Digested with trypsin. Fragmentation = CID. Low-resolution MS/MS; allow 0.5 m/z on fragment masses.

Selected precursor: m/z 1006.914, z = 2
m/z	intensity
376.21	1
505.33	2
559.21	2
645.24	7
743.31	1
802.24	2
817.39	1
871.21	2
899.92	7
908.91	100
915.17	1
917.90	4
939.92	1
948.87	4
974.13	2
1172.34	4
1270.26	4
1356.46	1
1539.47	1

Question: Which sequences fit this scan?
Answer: (tmt)-AEEGGES(ph)EGDAS(ph)EK(tmt)
Match confidence: 99%

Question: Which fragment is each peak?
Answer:
376.21,y1
505.33,y2
559.21,b3
802.24,b6
817.39,y6-H3PO4
871.21,b7-H3PO4
1172.34,b10-H3PO4
1270.26,b10
1356.46,y11-H3PO4
1539.47,b13-H3PO4

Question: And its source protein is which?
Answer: 17S U2 SnRNP complex component HTATSF1 (Htatsf1, Q8BGC0), residues 435 to 448.

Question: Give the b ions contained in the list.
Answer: b3, b6 and b10.

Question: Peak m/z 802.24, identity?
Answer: Peak m/z 802.24 -> b6: the first 6 residues (AEEGGE), charge 1+.